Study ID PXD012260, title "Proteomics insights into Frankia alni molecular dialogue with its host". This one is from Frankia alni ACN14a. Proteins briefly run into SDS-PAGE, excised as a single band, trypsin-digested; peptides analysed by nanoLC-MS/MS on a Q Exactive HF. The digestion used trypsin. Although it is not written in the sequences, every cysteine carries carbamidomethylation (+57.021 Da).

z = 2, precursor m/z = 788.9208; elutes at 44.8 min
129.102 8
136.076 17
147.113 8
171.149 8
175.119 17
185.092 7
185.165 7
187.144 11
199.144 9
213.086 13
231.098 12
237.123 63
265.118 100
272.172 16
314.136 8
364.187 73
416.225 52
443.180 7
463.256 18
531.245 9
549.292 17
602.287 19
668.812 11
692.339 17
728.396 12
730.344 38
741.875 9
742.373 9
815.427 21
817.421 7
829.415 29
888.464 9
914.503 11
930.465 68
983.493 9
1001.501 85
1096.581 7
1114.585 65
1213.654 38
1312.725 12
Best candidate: TYVVLATVQADGSPR
Confidence: almost certain, 99%
Alternative assignments: none close
Molecular formula: C69H113N19O23; Theoretical neutral mass: 1575.8257 Da; Precursor mass error: +0.9 ppm; Explained intensity: 78%; Cleavages seen: 11 of 14; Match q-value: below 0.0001; Protein's organism: Frankia alni; Precursor neutral mass: 1575.827 Da; Residues the ladder does not order: T1-Y2, A10-D11, G12-S13
Identified fragments:
129.102 8 unknown
136.076 17 imm. Y
147.113 8 unknown
171.149 8 int VV-CO
175.119 17 y(1)+
185.092 7 int SP
185.165 7 unknown
187.144 11 unknown
199.144 9 int VV
213.086 13 unknown
231.098 12 unknown
237.123 63 a(2)+
265.118 100 b(2)+
272.172 16 y(2)+
314.136 8 unknown
364.187 73 b(3)+
416.225 52 y(4)+
443.180 7 unknown
463.256 18 b(4)+
531.245 9 unknown
549.292 17 unknown
602.287 19 y(6)+
668.812 11 unknown
692.339 17 unknown
728.396 12 unknown
730.344 38 y(7)+
741.875 9 unknown
742.373 9 unknown
815.427 21 unknown
817.421 7 unknown
829.415 29 y(8)+
888.464 9 unknown
914.503 11 unknown
930.465 68 y(9)+
983.493 9 y(10)-H2O+
1001.501 85 y(10)+
1096.581 7 y(11)-H2O+
1114.585 65 y(11)+
1213.654 38 y(12)+
1312.725 12 y(13)+